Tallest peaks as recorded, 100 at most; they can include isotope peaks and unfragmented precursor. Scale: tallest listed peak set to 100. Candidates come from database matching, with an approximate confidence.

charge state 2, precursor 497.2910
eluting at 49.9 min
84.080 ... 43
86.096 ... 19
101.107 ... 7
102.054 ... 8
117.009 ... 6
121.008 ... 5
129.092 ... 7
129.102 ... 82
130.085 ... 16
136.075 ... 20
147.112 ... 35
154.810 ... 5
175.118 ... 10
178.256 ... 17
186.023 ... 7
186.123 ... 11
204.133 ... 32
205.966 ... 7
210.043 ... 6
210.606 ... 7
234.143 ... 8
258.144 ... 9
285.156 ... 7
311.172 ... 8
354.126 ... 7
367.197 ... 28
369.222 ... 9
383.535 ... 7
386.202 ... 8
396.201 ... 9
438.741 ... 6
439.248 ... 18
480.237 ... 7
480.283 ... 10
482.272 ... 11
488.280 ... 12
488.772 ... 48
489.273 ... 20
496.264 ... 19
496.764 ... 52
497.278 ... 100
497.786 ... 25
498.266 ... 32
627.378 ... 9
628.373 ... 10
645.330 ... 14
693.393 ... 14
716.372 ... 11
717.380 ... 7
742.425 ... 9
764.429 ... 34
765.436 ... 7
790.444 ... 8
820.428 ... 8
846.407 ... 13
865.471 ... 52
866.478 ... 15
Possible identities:
1. KTANVLYGK: 99%
Modifications: none | Formula: C45H76N12O13 | Mass error: +2.0 ppm | Cleavages seen: 7 of 8 | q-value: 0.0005 | Neutral mass: 992.567 Da
Peak labels: 129.102: y1-H2O; 865.471: y8; 488.772: precursor-NH3 2+; 84.080: imm K-NH3; 147.112: y1; 764.429: y7; 204.133: y2; 367.197: y3; 489.273: precursor-NH3 2+ isotope; 136.075: imm Y; 86.096: imm L/I; 130.085: y1-NH3; 866.478: y8 isotope; 693.393: y6; 488.280: precursor-H2O 2+; 186.123: y2-H2O; 480.283: y4; 627.378: b6; 386.202: int. TANV; 790.444: b7; 765.436: y7 isotope; 101.107: a1; 285.156: int. ANV

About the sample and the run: Recorded for this sample: organism: Saccharomyces cerevisiae. Proteolysis was carried out with trypsin. The technique used to fragment the peptides was HCD.